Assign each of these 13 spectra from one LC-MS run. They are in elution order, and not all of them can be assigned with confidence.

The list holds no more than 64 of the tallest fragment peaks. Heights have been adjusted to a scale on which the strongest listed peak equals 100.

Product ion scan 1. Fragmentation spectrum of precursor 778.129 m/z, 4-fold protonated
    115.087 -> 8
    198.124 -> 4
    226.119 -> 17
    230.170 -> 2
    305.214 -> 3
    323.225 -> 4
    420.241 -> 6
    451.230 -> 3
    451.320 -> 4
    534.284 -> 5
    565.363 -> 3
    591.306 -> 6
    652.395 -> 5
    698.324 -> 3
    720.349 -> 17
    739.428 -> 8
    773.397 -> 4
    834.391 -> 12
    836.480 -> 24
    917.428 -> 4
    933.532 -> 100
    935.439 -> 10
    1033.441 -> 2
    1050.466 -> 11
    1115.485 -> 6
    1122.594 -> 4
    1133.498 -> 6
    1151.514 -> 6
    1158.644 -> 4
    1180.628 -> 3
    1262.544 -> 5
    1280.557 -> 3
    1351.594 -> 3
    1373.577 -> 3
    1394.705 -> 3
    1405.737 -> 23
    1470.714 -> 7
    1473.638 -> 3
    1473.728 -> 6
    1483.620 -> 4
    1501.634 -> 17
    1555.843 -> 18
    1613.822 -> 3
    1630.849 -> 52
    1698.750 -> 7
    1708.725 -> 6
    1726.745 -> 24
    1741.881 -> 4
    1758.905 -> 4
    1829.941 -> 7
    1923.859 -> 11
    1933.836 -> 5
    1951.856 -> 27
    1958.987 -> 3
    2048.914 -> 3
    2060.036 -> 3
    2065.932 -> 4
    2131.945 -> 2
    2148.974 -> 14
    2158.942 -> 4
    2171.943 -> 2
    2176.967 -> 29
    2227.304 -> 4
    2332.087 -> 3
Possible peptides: no peptide assigned
Observed mass: 3108.487 Da

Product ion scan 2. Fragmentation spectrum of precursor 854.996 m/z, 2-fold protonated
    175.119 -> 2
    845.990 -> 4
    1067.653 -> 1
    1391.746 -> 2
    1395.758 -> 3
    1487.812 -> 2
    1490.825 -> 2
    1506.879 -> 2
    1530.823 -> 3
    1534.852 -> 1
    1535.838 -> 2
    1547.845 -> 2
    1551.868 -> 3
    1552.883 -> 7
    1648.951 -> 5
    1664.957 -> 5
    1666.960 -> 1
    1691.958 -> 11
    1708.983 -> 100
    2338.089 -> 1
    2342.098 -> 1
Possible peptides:
#1 [TMTpro]-VSEVK[TMTpro]PTYR with a sodium ion in place of a proton (+21.982 Da); the site is not settled: 0.40
#2 other: 0.60
Observed mass: 1707.977 Da
Fragment annotation:
  175.12 y_1+
  1067.65 y_6+
  1534.85 b_8+
  1506.88 a_8+
  845.99 precursor-H2O++
  1708.98 precursor+

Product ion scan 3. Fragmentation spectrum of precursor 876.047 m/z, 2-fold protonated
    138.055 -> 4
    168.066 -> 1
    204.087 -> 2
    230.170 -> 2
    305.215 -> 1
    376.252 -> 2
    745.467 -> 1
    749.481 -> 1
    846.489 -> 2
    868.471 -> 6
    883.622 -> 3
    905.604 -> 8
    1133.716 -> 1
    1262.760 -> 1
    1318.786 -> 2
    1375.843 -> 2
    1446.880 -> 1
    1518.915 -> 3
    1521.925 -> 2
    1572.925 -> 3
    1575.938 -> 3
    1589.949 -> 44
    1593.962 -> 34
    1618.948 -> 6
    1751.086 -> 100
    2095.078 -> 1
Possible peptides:
#1 [TMTpro]-AIELDK[TMTpro]K[TMTpro] with a sodium ion in place of a proton (+21.982 Da) (unlocalised): 0.35
#2 other: 0.65
Observed mass: 1750.079 Da
Fragment annotation:
  883.62 y_2+
  1133.72 y_4+
  1262.76 y_5+
  1375.84 y_6+
  376.25 b_1+
  868.47 b_5+
  1751.09 precursor+
  305.22 tag ion

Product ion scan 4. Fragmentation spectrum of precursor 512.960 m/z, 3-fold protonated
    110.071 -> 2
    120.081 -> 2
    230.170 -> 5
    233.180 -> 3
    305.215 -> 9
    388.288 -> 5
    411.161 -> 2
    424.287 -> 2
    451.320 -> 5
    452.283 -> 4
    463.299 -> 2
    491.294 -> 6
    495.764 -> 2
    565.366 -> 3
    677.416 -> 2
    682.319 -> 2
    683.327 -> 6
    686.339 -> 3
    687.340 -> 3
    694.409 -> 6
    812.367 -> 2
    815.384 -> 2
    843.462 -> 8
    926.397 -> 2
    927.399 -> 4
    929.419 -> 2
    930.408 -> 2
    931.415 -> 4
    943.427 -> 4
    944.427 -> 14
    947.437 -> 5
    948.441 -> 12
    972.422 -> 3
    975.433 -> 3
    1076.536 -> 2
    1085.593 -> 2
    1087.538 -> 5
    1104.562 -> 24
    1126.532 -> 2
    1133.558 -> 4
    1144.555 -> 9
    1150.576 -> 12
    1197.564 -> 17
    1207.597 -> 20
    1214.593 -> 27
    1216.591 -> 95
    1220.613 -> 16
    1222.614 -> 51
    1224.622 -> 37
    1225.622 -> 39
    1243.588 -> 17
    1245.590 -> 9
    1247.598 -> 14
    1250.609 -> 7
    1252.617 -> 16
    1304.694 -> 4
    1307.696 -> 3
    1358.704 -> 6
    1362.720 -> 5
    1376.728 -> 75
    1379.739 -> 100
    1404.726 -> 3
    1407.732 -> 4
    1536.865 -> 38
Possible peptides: unknown
Observed mass: 1535.858 Da

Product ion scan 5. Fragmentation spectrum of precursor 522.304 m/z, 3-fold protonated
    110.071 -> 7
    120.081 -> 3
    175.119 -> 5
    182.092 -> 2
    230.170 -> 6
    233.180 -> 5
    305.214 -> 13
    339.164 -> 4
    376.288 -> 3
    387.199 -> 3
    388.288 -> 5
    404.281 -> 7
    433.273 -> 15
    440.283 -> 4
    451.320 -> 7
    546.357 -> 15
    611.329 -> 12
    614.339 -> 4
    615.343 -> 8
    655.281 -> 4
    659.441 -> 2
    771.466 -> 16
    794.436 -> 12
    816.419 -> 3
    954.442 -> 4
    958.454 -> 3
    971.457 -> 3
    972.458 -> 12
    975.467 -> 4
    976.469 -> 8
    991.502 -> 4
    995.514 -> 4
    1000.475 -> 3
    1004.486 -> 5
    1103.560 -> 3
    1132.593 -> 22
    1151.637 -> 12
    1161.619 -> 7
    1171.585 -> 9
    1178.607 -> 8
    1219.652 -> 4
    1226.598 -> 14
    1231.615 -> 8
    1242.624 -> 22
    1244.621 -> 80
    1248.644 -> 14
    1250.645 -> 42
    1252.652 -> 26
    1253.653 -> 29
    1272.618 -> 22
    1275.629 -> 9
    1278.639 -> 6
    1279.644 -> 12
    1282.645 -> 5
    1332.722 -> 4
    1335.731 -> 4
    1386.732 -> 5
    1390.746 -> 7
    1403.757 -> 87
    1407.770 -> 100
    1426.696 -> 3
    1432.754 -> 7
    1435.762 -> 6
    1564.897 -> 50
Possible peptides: none found
Observed mass: 1563.890 Da

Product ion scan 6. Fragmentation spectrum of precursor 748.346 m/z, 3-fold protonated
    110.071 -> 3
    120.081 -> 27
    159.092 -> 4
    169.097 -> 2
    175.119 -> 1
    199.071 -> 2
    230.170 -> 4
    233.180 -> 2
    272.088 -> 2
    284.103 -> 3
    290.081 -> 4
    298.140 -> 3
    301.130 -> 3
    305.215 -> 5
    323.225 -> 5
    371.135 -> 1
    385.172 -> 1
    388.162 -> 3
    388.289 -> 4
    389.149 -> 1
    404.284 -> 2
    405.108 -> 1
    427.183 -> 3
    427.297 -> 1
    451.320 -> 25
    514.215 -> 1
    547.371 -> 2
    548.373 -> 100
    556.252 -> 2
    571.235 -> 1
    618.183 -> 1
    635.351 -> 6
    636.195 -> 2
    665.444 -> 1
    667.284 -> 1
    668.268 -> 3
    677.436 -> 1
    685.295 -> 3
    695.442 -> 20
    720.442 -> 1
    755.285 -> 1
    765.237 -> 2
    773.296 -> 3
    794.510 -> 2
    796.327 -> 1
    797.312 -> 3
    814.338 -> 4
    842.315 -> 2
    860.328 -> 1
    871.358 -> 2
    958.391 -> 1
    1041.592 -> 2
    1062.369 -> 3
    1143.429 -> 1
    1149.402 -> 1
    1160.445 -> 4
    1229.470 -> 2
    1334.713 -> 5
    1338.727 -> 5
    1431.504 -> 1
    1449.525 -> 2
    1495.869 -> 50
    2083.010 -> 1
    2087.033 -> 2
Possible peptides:
#1 WNSPAEEGSSDC[Carbamidomethyl]EVFPK[TMTpro]: 0.99
Bond coverage: 12 of 16
Observed mass: 2242.016 Da
Fragment annotation:
  451.32 y_1+
  548.37 y_2+
  695.44 y_3+
  794.51 y_4+
  301.13 b_2+
  388.16 b_3+
  556.25 b_5+
  685.30 b_6+
  814.34 b_7+
  871.36 b_8+
  958.39 b_9+
  1160.45 b_11+
  1449.53 b_13+
  677.44 y_3-H2O+
  284.10 b_2-NH3+
  371.14 b_3-NH3+
  667.28 b_6-H2O+
  668.27 b_6-NH3+
  796.33 b_7-H2O+
  797.31 b_7-NH3+
  1143.43 b_11-NH3+
  1431.50 b_13-H2O+
  169.10 internal-PA
  290.08 internal-C[Carbamidomethyl]E
  298.14 internal-PAE
  385.17 internal-SPAE
  389.15 internal-C[Carbamidomethyl]EV
  405.11 internal-DC[Carbamidomethyl]E
  427.18 internal-PAEE
  571.24 internal-PAEEGS
  120.08 Imm-F
  159.09 Imm-W
  305.22 tag ion

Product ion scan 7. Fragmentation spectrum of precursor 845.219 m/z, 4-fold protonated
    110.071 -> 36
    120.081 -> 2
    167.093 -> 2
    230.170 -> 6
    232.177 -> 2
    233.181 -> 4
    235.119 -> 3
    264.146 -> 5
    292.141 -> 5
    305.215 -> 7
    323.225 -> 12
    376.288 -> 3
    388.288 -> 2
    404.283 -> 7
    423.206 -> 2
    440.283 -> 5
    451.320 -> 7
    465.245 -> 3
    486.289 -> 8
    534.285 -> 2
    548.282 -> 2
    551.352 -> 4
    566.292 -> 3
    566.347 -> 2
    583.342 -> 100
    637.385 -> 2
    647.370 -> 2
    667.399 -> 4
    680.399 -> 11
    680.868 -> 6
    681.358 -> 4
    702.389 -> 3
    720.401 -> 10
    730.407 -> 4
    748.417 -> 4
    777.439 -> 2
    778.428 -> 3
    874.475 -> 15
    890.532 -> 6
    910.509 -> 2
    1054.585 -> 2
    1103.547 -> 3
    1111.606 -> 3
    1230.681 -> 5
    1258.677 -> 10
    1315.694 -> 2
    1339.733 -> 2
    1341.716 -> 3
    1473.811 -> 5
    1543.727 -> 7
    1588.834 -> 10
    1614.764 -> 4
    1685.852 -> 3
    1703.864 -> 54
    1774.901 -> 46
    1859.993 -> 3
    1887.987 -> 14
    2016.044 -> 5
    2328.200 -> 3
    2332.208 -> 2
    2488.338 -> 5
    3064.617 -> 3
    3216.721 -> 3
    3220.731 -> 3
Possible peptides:
#1 [TMTpro]-VFEPLPHENK[TMTpro]PLTLSSYQTDK[TMTpro] + a sodium ion in place of a proton (+21.982 Da) (site open): 0.75
#2 other: 0.25
Observed mass: 3376.847 Da
Fragment annotation:
  451.32 y_1+
  566.35 y_2+
  667.40 y_3+
  730.41 y_10++
  2488.34 y_16+
  404.28 b_1+
  551.35 b_2+
  680.40 b_3+
  777.44 b_4+
  890.53 b_5+
  376.29 a_1+
  110.07 Imm-H
  120.08 Imm-F
  305.22 tag ion

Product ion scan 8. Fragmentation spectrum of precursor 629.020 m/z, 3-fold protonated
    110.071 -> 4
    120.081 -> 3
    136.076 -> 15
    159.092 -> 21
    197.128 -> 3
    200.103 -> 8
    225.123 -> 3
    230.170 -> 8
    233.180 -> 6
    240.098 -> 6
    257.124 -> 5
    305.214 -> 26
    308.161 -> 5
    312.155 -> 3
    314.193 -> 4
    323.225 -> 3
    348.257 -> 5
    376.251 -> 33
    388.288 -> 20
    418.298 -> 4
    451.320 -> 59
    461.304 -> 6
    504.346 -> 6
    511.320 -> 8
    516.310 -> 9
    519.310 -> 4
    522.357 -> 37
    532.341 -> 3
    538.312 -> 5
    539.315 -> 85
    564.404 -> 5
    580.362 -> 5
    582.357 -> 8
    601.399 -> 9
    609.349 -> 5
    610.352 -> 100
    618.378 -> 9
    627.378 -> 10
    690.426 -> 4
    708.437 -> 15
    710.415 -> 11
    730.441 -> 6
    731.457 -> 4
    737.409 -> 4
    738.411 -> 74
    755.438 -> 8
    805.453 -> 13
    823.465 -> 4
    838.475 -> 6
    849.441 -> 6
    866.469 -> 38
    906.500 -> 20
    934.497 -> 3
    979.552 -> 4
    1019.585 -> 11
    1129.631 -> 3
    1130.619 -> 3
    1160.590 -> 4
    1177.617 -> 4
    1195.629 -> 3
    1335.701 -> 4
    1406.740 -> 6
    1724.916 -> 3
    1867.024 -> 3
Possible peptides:
#1 [TMTpro]-AYAQQLTD[Dehydrated]WAK[TMTpro]: 0.55
#2 [TMTpro]-AYAQQLT[Dehydrated]DWAK[TMTpro]: 0.35
Observed mass: 1884.038 Da
Fragment annotation (best match):
  451.32 y_1+
  522.36 y_2+
  708.44 y_3+
  805.45 y_4+
  906.50 y_5+
  1019.59 y_6+
  376.25 b_1+
  539.32 b_2+
  610.35 b_3+
  738.41 b_4+
  866.47 b_5+
  979.55 b_6+
  1177.62 b_8+
  504.35 y_2-H2O+
  690.43 y_3-H2O+
  1129.63 y_7-H2O+
  1130.62 y_7-NH3+
  849.44 b_5-NH3+
  1160.59 b_8-NH3+
  348.26 a_1+
  511.32 a_2+
  582.36 a_3+
  710.42 a_4+
  838.48 a_5+
  200.10 internal-AQ
  257.12 internal-QQ
  312.16 internal-LTD[Dehydrated]
  136.08 Imm-Y
  159.09 Imm-W
  305.21 tag ion

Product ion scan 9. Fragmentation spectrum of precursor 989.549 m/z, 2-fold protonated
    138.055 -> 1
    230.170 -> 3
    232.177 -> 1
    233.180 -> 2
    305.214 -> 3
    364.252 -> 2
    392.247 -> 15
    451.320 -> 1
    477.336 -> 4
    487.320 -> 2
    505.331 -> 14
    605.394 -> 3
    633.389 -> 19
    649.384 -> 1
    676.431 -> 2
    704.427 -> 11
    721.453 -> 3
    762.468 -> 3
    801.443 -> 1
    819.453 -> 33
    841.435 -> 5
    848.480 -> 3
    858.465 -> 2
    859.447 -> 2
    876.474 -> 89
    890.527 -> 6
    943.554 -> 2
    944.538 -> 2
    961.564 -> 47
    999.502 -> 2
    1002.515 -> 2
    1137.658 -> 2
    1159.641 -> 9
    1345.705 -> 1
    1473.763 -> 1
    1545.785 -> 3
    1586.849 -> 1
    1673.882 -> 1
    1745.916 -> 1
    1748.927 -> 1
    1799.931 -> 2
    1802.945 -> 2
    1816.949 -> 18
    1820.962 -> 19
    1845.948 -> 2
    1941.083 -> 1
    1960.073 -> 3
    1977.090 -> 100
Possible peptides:
#1 [TMTpro]-SIQADGLVWGSSK[TMTpro] + a sodium ion in place of a proton (+21.982 Da) (site open): 0.90
Observed mass: 1977.083 Da
Fragment annotation:
  451.32 y_1+
  1137.66 y_8+
  1345.71 y_10+
  1473.76 y_11+
  1586.85 y_12+
  392.25 b_1+
  505.33 b_2+
  633.39 b_3+
  704.43 b_4+
  841.44 b_5+
  487.32 b_2-H2O+
  364.25 a_1+
  477.34 a_2+
  605.39 a_3+
  676.43 a_4+
  305.21 tag ion

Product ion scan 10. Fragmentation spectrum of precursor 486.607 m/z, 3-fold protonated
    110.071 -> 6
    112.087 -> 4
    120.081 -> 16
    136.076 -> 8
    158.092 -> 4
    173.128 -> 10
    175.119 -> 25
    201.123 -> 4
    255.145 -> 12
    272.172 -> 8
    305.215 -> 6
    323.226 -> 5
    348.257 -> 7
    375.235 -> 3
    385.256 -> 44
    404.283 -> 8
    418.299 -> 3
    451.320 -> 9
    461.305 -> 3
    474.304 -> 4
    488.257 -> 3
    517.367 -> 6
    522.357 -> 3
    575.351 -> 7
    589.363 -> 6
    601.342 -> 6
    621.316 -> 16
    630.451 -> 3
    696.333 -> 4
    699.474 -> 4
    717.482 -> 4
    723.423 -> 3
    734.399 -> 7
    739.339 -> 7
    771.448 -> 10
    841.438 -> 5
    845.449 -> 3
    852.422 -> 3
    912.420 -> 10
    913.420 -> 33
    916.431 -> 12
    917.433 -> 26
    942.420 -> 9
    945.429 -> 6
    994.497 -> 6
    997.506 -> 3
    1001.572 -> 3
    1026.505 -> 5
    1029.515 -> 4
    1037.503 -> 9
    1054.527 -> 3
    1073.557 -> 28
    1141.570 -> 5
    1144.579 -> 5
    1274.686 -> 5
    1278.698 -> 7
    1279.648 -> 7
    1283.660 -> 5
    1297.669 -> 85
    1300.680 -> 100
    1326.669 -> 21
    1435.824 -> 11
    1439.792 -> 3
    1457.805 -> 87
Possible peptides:
#1 [TMTpro]-VGQISFDLPR plus a sodium ion in place of a proton (+21.982 Da), site not determined: 0.90
Observed mass: 1456.799 Da
Fragment annotation:
  175.12 y_1+
  272.17 y_2+
  385.26 y_3+
  997.51 y_8+
  1054.53 y_9+
  404.28 b_1+
  461.31 b_2+
  589.36 b_3+
  1073.56 b_7+
  158.09 y_1-NH3+
  255.15 y_2-NH3+
  739.34 y_6-NH3+
  852.42 y_7-NH3+
  1037.50 y_9-NH3+
  1457.81 precursor+
  112.09 Imm-R-NH3
  120.08 Imm-F
  305.22 tag ion

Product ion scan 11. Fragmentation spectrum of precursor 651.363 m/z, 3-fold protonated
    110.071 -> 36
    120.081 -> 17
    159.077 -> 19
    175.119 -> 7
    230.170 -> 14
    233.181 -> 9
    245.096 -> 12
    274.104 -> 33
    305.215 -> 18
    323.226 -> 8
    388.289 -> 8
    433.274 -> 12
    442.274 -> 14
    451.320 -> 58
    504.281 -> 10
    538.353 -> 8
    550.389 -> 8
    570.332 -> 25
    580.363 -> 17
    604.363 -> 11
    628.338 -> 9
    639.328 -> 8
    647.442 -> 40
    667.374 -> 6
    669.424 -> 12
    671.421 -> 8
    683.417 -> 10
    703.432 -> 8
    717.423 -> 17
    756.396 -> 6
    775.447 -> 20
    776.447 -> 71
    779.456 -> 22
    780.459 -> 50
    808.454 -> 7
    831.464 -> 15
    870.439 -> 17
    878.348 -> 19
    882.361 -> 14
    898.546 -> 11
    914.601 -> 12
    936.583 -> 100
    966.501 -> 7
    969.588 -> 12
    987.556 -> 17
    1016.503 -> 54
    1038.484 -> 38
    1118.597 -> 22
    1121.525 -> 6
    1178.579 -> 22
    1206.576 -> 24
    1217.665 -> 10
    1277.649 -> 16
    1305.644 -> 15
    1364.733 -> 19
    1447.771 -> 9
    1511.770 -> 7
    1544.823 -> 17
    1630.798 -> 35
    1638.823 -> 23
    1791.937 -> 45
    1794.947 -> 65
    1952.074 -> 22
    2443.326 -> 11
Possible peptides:
#1 [TMTpro]-QSFFSDPAVPVK[TMTpro] with a sodium ion in place of a proton (+21.982 Da) (unlocalised): 0.90
Observed mass: 1951.067 Da
Fragment annotation:
  451.32 y_1+
  550.39 y_2+
  647.44 y_3+
  914.60 y_6+
  433.27 b_1+
  667.37 b_3+
  1038.48 b_6+
  1206.58 b_8+
  1305.64 b_9+
  1178.58 a_8+
  1277.65 a_9+
  1952.07 precursor+
  120.08 Imm-F
  305.22 tag ion

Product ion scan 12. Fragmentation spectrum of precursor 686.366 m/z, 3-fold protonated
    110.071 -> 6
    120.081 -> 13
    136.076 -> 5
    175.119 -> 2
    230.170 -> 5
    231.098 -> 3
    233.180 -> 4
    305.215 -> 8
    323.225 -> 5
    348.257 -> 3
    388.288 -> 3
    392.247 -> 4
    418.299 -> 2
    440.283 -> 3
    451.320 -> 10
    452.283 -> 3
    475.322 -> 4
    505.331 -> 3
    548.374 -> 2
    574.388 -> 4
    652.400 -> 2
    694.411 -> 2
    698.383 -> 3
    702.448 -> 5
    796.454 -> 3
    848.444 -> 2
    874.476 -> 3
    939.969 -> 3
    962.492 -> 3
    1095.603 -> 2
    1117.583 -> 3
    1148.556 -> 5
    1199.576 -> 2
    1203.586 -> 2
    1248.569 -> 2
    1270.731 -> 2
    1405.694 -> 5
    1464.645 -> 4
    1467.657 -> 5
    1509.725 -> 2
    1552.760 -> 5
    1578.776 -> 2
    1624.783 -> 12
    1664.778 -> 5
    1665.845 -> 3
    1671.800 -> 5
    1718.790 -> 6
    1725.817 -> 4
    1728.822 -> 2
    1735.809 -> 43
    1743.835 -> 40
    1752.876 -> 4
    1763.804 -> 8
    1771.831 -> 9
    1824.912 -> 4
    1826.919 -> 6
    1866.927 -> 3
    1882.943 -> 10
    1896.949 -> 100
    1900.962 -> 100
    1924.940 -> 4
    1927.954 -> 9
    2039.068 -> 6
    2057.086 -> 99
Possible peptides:
#1 [TMTpro]-SLFGSIGEIESC[Carbamidomethyl]K[TMTpro] with a sodium ion in place of a proton (+21.982 Da) (unlocalised): 0.40
#2 other: 0.60
Observed mass: 2056.076 Da
Fragment annotation:
  451.32 y_1+
  698.38 y_3+
  962.49 y_5+
  1148.56 y_7+
  1405.69 y_10+
  1552.76 y_11+
  1665.85 y_12+
  392.25 b_1+
  505.33 b_2+
  652.40 b_3+
  796.45 b_5+
  1095.60 b_8+
  2057.09 precursor+
  120.08 Imm-F
  305.22 tag ion

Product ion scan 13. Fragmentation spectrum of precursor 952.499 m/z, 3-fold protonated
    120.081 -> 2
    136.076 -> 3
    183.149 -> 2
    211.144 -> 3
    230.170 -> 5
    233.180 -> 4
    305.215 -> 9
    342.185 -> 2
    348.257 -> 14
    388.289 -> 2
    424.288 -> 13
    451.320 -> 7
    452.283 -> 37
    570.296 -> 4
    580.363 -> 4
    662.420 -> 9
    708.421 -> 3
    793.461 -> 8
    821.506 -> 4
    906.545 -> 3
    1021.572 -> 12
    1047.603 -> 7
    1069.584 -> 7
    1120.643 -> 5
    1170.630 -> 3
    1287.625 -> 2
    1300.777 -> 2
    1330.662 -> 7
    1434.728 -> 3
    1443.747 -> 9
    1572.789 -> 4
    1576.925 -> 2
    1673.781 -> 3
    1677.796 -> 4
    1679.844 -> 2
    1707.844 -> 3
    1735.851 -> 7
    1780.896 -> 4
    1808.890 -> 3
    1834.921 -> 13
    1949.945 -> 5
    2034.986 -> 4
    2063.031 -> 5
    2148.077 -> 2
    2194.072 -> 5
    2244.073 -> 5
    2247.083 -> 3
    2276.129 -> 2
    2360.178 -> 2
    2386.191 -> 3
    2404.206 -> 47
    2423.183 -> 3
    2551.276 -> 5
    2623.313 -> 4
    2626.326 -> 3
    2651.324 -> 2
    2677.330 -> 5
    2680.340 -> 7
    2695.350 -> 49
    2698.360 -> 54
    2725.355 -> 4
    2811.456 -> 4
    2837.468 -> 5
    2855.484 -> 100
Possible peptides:
#1 [TMTpro]-FPLMLDVYELC[Carbamidomethyl]TPELQEK[TMTpro] + a sodium ion in place of a proton (+21.982 Da) (site open): 0.90
Observed mass: 2854.475 Da
Fragment annotation:
  451.32 y_1+
  580.36 y_2+
  708.42 y_3+
  821.51 y_4+
  1047.60 y_6+
  1572.79 y_10+
  1735.85 y_11+
  1834.92 y_12+
  1949.95 y_13+
  2063.03 y_14+
  2194.07 y_15+
  2404.21 y_17+
  452.28 b_1+
  662.42 b_3+
  793.46 b_4+
  906.55 b_5+
  1021.57 b_6+
  1120.64 b_7+
  1434.73 b_9+
  1707.84 b_11+
  1808.89 b_12+
  2034.99 b_14+
  2148.08 b_15+
  2276.13 b_16+
  2386.19 y_17-H2O+
  424.29 a_1+
  1679.84 a_11+
  1780.90 a_12+
  2855.48 precursor+
  342.19 internal-PLM
  570.30 internal-PLMLD
  120.08 Imm-F
  136.08 Imm-Y
  305.22 tag ion

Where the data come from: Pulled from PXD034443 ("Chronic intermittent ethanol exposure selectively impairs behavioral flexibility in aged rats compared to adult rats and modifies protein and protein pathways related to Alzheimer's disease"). organism=Rattus norvegicus. Conditions of this sample: material: hippocampus; time: aged (70 weeks old at start); tmt mix: ethanol gavage and water gavage rats; fraction: 9. Enzyme used for proteolysis: trypsin. Data acquired on Q Exactive HF.